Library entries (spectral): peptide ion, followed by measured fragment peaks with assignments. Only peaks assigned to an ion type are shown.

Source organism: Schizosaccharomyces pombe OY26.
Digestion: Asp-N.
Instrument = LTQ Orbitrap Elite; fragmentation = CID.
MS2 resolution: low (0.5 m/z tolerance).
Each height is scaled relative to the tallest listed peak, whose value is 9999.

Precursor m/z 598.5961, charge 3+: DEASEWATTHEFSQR
<peak mz="245.04" i="1269"/> [b2],
<peak mz="316.11" i="403"/> [b3],
<peak mz="503.46" i="916"/> [y8++],
<peak mz="537.25" i="287"/> [y4],
<peak mz="538.79" i="957"/> [y9++],
<peak mz="632.12" i="2534"/> [y10++],
<peak mz="696.76" i="1717"/> [y11++],
<peak mz="740.12" i="6127"/> [y12++],
<peak mz="766.66" i="939"/> [y13-H2O++ or y13-NH3++],
<peak mz="775.64" i="9999"/> [y13++]
Certainty: firm

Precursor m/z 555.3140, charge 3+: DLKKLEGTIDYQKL
<peak mz="200.99" i="1380"/> [a2],
<peak mz="229.01" i="678"/> [b2],
<peak mz="260.14" i="926"/> [y2],
<peak mz="500.16" i="1014"/> [b9++],
<peak mz="517.34" i="9999"/> [y13+++],
<peak mz="630.12" i="1306"/> [b11-H2O++],
<peak mz="639.05" i="1337"/> [b11++],
<peak mz="654.35" i="1329"/> [y11++],
<peak mz="666.29" i="4035"/> [y5],
<peak mz="667.39" i="1235"/> [y5 isotope],
<peak mz="703.05" i="2390"/> [b12++],
<peak mz="718.67" i="4035"/> [y12++],
<peak mz="727.50" i="545"/> [b6],
<peak mz="767.29" i="2105"/> [b13++],
<peak mz="779.47" i="1099"/> [y6]
Certainty: firm